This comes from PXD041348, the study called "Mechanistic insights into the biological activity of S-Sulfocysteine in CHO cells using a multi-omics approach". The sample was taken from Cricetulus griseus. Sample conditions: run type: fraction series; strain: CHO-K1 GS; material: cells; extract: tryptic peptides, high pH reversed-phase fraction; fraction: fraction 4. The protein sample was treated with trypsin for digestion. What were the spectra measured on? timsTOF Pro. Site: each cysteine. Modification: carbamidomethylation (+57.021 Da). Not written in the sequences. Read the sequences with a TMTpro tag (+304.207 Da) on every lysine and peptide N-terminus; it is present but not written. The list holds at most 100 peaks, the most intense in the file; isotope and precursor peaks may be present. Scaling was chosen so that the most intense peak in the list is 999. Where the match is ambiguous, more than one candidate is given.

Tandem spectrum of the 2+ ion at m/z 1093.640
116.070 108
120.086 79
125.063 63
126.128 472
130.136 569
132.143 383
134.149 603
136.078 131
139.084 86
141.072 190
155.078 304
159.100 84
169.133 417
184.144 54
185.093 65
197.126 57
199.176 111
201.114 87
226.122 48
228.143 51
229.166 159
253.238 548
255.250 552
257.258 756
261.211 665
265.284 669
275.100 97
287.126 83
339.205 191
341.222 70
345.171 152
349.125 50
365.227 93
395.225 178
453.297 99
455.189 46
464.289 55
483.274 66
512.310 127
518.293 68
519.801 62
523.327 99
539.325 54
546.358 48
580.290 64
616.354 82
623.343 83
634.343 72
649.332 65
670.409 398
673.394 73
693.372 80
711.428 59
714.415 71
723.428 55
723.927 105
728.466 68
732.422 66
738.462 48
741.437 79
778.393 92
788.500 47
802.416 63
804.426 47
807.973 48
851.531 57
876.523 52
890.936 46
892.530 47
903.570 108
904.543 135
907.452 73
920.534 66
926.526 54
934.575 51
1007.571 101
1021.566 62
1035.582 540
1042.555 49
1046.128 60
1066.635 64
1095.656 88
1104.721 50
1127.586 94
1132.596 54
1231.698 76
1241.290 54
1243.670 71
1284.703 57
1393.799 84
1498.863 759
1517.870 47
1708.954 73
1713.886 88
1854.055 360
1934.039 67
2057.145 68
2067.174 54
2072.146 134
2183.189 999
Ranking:
- QLSLSAMPVLTAPQLISL	0.20
- LQSLSAMPVLTAPQLISL	0.15
Measured neutral mass: 2185.265 Da
Ions assigned under the best match:
b12-H2O	1498.863
reporter ion	134.149
reporter ion	130.136
b7	1035.582
reporter ion	126.128
y6	670.409
reporter ion	132.143
b6	904.543
b3-NH3	616.354
y7	741.437
b9	1231.698
b4-H2O	728.466
y7-H2O	723.428
b2	546.358